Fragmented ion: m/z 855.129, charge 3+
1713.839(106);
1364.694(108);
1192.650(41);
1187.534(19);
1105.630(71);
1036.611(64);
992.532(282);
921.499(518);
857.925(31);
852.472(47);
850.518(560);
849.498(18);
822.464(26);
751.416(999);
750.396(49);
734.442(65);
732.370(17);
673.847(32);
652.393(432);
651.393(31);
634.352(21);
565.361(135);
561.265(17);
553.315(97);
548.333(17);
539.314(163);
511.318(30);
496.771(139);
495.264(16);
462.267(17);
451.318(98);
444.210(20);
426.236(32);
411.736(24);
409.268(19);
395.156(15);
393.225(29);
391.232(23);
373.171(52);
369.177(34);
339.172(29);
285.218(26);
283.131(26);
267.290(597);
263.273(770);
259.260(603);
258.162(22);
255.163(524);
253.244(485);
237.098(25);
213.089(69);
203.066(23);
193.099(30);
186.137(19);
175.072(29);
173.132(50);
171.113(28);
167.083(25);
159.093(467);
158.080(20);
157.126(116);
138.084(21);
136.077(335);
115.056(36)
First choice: (tmtpro)-AYPDVAALSDGYWVVSNK(tmtpro) (0.99)
Modifications: a TMTpro tag on the N-terminus and a TMTpro tag on K18 | Formula: C106[13C]14H181N23[15N]4O34 | Theoretical neutral mass: 2562.3615 Da | Intensity explained: 34% | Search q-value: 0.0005 | Neutral mass: 2562.365 Da | Order taken from the database: A1-Y2, P3-A6, D10-G11
What each peak is: 136.077 immonium Y; 159.093 immonium W; 373.171 internal LSDG; 451.318 y1; 511.318 a2; 539.314 b2; 548.333 y2-NH3; 565.361 y2; 652.393 y3; 734.442 y4-NH3; 921.499 b6; 992.532 b7; 1036.611 y6; 1105.630 b8; 1192.650 b9; 1364.694 b11; 1713.839 b13

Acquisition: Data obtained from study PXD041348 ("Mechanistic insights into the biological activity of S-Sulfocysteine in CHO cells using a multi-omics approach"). The biological source of the sample is Cricetulus griseus. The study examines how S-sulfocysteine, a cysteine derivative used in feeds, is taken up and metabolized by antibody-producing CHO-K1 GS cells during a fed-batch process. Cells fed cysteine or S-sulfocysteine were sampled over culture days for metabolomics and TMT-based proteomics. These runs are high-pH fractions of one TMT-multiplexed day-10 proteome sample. Sample details: run type: fraction series; strain: CHO-K1 GS; material: cells; extract: tryptic peptides, high pH reversed-phase fraction; fraction: fraction 3. Digestion: trypsin. Spectrometer: timsTOF Pro.